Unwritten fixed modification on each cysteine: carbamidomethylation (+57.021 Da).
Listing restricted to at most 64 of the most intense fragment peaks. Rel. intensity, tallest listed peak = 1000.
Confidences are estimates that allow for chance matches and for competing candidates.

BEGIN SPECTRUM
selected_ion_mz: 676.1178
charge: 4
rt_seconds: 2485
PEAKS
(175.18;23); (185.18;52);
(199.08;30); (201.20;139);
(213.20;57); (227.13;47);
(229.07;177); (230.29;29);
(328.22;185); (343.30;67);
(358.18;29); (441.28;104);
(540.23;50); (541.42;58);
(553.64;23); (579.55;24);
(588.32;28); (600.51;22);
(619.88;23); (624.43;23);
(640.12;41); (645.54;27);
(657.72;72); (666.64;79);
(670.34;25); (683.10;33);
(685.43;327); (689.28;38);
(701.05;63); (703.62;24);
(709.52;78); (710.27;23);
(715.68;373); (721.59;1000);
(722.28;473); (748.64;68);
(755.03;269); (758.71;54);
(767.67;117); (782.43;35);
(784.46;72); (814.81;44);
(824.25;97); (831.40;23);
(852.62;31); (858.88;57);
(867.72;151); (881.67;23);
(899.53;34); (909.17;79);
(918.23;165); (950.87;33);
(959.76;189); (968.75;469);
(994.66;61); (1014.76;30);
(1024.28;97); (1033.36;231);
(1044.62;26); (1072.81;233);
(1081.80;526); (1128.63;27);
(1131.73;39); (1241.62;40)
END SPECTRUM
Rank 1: DLVIVPETTSLSDLLVQFRDERR, 0.99
Mods: none | Backbone bonds with an ion: 12 of 22 | Measured neutral mass: 2700.442 Da
Fragment assignments: y1 175.18 | a2 201.20 | b2 229.07 | b3 328.22 | b4 441.28 | b5 540.23 | b13^2+ 685.43 | y18^3+ 721.59 | y12^2+ 767.67 | y13^2+ 824.25 | y14^2+ 867.72 | y15^2+ 918.23 | y16-H2O^2+ 959.76 | y16^2+ 968.75 | y17-H2O^2+ 1024.28 | y17^2+ 1033.36 | y18-H2O^2+ 1072.81 | y18^2+ 1081.80

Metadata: Experimental condition: run type: fraction series; organism: Candidatus Nanohaloarchaeum antarcticus with Halorubrum lacusprofundi (enrichment co-culture); material: cells (whole cell protein extract); extract: SDS-PAGE gel slice, in-gel trypsin digest; fraction: gel slice 52-95 kDa. The enzyme used for digestion was trypsin. Run on Orbitrap Fusion Lumos. The fragment scans are low resolution (about ±0.5 m/z).